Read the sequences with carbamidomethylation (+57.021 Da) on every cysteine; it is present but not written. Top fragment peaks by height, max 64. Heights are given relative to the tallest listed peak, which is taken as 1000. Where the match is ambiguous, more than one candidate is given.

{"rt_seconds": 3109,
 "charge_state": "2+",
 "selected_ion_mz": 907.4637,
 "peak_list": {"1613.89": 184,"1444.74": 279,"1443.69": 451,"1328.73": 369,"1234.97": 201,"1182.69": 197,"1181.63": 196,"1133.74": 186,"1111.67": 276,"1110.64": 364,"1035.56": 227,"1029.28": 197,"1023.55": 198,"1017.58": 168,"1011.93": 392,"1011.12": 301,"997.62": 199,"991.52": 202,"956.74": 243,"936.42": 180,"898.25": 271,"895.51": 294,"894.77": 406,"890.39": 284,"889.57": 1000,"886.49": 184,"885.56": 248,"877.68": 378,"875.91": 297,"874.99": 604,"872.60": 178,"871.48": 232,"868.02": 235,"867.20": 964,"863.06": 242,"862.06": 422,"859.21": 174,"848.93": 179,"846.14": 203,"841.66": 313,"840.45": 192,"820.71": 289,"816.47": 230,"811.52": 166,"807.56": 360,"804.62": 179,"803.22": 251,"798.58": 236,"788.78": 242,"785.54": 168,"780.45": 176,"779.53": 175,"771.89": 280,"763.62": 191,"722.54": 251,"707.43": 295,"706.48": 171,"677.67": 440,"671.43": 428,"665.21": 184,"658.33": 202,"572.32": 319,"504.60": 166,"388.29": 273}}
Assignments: y3 +KIK = 388.29, y6 +IYD = 779.53, y7 +D = 894.77, y8 +E = 1023.55, y9 +S = 1110.64, y10 +A = 1181.63, y11 +F = 1328.73, y11²⁺ = 665.21, y12 +D = 1443.69, y12²⁺ = 722.54, y13²⁺ +V = 771.89, y14 +A = 1613.89, y14²⁺ = 807.56, b10 = 1035.56, b10-H2O = 1017.58, y9 13C = 1111.67, y12 13C = 1444.74
Candidates, best first:
* TVAVDFASEDIYDKIK: 99%
Modifications: none
Formula: C82H128N18O28
Error: -0.9 ppm
Explained intensity: 26%
Bonds covered: 10 of 15
Protein: Very-long-chain 3-oxoacyl-CoA reductase (HSD17B12, A0A8C0MDV5)
Position in protein: 104-119
Taxon: Canis lupus
Measured neutral mass: 1812.913 Da
Order not shown by the fragments: T1-V2, I11-D13, K14-K16

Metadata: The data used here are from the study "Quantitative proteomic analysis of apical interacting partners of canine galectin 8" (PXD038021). Sample species: Canis lupus familiaris. Experimental condition: treatment: GST-galectin 8 pull-down; extract: apical biotinylation and two-step affinity purification. Digestion enzyme: trypsin. Fragmentation was carried out by CID, with LTQ Orbitrap Elite as the instrument. The fragment scans are low resolution (about ±0.5 m/z).